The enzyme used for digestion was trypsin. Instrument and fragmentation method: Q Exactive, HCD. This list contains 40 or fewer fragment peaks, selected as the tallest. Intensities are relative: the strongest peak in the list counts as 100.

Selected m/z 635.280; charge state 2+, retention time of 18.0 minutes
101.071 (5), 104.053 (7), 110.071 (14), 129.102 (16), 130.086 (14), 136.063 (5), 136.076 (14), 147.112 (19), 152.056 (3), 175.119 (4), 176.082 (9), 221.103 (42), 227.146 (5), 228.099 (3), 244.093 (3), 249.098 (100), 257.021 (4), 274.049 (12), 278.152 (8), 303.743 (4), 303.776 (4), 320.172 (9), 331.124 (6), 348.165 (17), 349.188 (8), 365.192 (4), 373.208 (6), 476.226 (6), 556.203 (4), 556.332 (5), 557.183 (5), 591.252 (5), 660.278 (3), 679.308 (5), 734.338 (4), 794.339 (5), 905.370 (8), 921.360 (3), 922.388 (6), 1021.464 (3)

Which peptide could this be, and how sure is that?
#1 [Gln->pyro-Glu]-QHVQDSQDAMK (99%)

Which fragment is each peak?
b2 at 249.098; a2 at 221.103; y1 at 147.112; b3 at 348.165; y1-H2O at 129.102; y1-NH3 at 130.086; Imm-H at 110.071; a3 at 320.172; y2 at 278.152; y8-NH3 at 905.370; y3 at 349.188; Imm-M at 104.053; internal QDS at 331.124; y8 at 922.388; b4 at 476.226; b5 at 591.252; Imm-Q at 101.071; y6 at 679.308; y7 at 794.339; internal HVQ at 365.192; b8 at 921.360; y9 at 1021.464; internal QD at 244.093; b6-H2O at 660.278

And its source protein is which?
1-phosphatidylinositol 4,5-bisphosphate phosphodiesterase (norpA, P13217), residues 961 to 971.